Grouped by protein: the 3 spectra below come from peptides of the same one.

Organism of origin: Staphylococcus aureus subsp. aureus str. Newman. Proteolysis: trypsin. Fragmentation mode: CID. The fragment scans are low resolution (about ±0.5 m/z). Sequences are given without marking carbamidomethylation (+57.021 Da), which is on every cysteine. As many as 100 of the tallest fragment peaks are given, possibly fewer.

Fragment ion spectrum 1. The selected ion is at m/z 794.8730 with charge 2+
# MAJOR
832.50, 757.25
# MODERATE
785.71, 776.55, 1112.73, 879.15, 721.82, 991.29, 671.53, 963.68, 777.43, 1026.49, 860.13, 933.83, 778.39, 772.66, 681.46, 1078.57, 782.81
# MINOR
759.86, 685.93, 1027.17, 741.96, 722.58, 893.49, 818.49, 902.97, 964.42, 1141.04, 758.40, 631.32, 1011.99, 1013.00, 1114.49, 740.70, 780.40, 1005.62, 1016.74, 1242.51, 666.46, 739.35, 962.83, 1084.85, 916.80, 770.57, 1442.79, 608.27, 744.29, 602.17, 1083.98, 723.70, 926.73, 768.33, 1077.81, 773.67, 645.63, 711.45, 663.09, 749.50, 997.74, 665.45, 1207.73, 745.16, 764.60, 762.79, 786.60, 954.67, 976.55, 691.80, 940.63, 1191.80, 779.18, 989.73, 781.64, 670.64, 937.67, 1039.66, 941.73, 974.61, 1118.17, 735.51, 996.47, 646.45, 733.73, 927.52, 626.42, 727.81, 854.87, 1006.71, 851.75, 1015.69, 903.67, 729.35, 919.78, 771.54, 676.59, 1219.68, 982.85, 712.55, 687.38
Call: AFYEDMPPYQTVK
Confidence: 0.99
Interpreted peaks:
  832.50 y7
  757.25 b6
  785.71 parent-H2O^2+
  963.68 y8
  1078.57 y9
  758.40 b6 isotope
  1114.49 b9
  1242.51 b10
  739.35 b6-H2O
  1442.79 b12
  608.27 b5-H2O
  735.51 y6
  626.42 b5

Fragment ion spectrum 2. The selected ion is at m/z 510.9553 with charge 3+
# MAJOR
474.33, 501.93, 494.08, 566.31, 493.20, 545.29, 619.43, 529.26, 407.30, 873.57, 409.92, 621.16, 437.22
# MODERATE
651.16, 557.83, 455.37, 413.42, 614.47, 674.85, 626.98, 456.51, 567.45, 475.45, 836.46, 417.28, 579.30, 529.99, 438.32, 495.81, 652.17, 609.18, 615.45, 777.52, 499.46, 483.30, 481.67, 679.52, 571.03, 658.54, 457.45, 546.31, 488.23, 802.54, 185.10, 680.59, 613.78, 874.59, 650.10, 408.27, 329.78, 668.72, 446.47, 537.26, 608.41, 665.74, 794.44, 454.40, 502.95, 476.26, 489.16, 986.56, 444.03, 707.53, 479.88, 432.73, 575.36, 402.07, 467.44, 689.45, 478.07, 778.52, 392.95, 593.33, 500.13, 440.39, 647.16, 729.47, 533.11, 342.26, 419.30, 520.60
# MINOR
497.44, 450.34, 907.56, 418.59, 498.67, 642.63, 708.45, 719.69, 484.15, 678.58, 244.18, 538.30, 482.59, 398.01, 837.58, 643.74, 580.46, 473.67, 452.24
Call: FTEPTLIALAGGNVK
Confidence: 0.99
Interpreted peaks:
  474.33 y5
  494.08 b9^2+
  545.29 y6
  529.26 b10^2+ or y11^2+
  873.57 b8
  437.22 b8^2+
  557.83 b11^2+
  475.45 y5 isotope
  417.28 y4
  546.31 y6 isotope
  802.54 b7
  874.59 b8 isotope
  329.78 y7^2+
  986.56 b9
  402.07 b7^2+
  689.45 b6
  729.47 y8
  342.26 y3-H2O

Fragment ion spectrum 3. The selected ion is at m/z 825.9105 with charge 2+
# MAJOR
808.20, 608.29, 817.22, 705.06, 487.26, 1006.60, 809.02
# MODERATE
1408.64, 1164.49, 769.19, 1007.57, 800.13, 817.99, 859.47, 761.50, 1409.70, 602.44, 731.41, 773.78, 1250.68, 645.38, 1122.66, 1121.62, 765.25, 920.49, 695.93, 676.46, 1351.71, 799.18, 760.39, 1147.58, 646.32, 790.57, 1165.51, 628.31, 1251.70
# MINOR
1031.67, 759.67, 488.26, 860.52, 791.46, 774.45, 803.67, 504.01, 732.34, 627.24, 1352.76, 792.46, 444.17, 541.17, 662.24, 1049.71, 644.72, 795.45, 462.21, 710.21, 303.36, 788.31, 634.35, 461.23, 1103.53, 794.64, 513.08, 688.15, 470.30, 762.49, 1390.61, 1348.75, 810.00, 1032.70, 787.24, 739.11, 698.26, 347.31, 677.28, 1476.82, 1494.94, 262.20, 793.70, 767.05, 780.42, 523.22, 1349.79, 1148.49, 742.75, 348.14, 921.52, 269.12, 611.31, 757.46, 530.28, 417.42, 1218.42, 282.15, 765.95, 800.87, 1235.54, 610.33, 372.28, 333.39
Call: NKGTEDFKEDAIQR
Confidence: 0.99
Interpreted peaks:
  817.22 parent-H2O^2+
  705.06 y12^2+
  487.26 y4
  1006.60 y8
  1408.64 y12
  1164.49 b10
  769.19 y13^2+
  1007.57 y8 isotope
  859.47 y7
  1409.70 y12 isotope
  602.44 y5
  731.41 y6
  1250.68 y10
  645.38 b6
  1121.62 y9
  920.49 b8
  695.93 y12-H2O^2+
  676.46 y11^2+
  1351.71 y11
  1147.58 b10-NH3
  646.32 b6 isotope
  1165.51 b10 isotope
  628.31 b6-NH3
  1251.70 y10 isotope
  488.26 y4 isotope
  860.52 y7 isotope
  774.45 b7-H2O
  732.34 y6 isotope
  627.24 b6-H2O
  1352.76 y11 isotope
  303.36 y2
  1103.53 y9-H2O
  470.30 y4-NH3
  1390.61 y12-H2O
  1348.75 b12
  1476.82 b13
  1349.79 b12 isotope
  1148.49 b10-NH3 isotope
  921.52 b8 isotope
  530.28 b5
  282.15 b3-H2O
  1235.54 b11

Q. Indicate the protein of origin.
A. Allophanate hydrolase subunit 2 (NWMN_0686, A0A0H3KF20).

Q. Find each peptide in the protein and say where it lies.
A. FTEPTLIALAGGNVK (65-79), NKGTEDFKEDAIQR (197-210), AFYEDMPPYQTVK (236-248).

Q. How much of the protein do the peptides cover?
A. Sequence coverage is 13% (42 of 334 residues).